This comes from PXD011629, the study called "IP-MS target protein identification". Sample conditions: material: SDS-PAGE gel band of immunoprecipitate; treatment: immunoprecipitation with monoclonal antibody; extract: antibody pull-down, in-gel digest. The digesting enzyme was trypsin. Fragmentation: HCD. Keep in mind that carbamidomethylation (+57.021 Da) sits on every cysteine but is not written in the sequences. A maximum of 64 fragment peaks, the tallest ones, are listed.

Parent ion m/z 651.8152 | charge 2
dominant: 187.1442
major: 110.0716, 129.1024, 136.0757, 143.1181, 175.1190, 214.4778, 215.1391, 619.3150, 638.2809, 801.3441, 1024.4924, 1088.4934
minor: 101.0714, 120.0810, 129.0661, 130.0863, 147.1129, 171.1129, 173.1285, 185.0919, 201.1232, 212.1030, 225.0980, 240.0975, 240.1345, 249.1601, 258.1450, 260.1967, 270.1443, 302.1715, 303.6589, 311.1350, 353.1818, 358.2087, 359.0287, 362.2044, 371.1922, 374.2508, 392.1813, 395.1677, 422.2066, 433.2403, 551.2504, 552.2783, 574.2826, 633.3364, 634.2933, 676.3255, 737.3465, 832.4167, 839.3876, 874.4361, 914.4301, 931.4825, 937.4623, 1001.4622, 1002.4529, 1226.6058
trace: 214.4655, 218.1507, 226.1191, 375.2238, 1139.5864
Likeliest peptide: TLSSLYSEM[Oxidation]QK (near certain)
Calculated monoisotopic mass: 1301.6173 Da; Precursor mass error: -1.1 ppm; Intensity explained: 51%; From protein: Osteopetrosis-associated transmembrane protein 1 (OSTM1, Q86WC4); Protein's organism: Homo sapiens; Neutral mass: 1301.616 Da; Residues the ladder does not order: T1-L2, M9-Q10
Peak assignments: 101.0714 Imm-Q, 129.1024 y1-H2O, 130.0863 y1-NH3, 136.0757 Imm-Y, 147.1129 y1, 187.1442 a2, 215.1391 b2, 258.1450 y2-NH3, 302.1715 b3, 311.1350 y5-NH3(2+), 358.2087 y3-CH4SO, 371.1922 b4-H2O, 422.2066 y3, 551.2504 y4, 574.2826 y5-CH4SO, 638.2809 y5, 737.3465 y6-CH4SO, 801.3441 y6, 914.4301 y7, 937.4623 y8-CH4SO, 1001.4622 y8, 1024.4924 y9-CH4SO, 1088.4934 y9